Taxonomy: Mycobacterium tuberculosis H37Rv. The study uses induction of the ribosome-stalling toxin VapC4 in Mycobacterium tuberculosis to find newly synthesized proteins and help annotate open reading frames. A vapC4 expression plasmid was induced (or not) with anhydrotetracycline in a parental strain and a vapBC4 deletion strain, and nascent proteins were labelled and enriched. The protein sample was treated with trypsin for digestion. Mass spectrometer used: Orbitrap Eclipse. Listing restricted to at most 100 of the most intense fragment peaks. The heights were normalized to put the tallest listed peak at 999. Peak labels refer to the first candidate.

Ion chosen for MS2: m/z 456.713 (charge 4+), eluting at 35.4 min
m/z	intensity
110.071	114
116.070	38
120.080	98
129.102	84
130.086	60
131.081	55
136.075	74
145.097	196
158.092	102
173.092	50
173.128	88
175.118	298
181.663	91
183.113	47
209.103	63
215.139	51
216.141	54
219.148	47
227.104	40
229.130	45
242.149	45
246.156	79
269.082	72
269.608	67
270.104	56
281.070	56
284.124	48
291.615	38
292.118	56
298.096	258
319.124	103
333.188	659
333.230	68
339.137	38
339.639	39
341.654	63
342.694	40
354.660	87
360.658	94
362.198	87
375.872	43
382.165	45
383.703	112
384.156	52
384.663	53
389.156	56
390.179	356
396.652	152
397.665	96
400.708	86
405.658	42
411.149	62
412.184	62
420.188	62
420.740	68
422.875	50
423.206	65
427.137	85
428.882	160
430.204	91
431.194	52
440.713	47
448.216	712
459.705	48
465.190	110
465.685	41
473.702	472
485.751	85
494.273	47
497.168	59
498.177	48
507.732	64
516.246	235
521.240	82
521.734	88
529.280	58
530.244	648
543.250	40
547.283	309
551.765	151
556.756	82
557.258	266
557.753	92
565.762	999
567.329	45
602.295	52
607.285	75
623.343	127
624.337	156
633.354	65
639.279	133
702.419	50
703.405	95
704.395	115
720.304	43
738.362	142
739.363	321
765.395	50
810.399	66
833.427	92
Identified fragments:
* 175.12 = y1
* 246.16 = y2
* 333.19 = y3
* 448.22 = y4
* 547.28 = y5
* 298.10 = b2
* 427.14 = b3
* 720.30 = b5
* 360.66 = b5^2
* 473.70 = b7^2
* 530.24 = b8^2
* 565.76 = b9^2
* 639.28 = b10^2
* 158.09 = y1-17
* 229.13 = y2-17
* 430.20 = y4-18
* 431.19 = y4-17
* 529.28 = y5-18
* 465.19 = b7-17^2
* 521.24 = b8-18^2
* 521.73 = b8-17^2
* 556.76 = b9-18^2
* 270.10 = a2
* 440.71 = precursor-64^4
* 227.10 = int PE
* 110.07 = imm(H)
Potential peptides:
#1 C[Carbamidomethyl]HEHRPELAM[Oxidation]VDSAR [0.99]
PTMs: carbamidomethylation on C1 and oxidation on M10; Elemental formula: C73H118N26O25S2; Monoisotopic mass: 1822.8203 Da; Intensity explained: 48%; Backbone bonds with an ion: 11 of 14; From protein: Isocitrate dehydrogenase [NADP] 2 (icd-2, O53611); Residues: 324-338; Order not shown by the fragments: C1-H2, H4-R5, P6-E7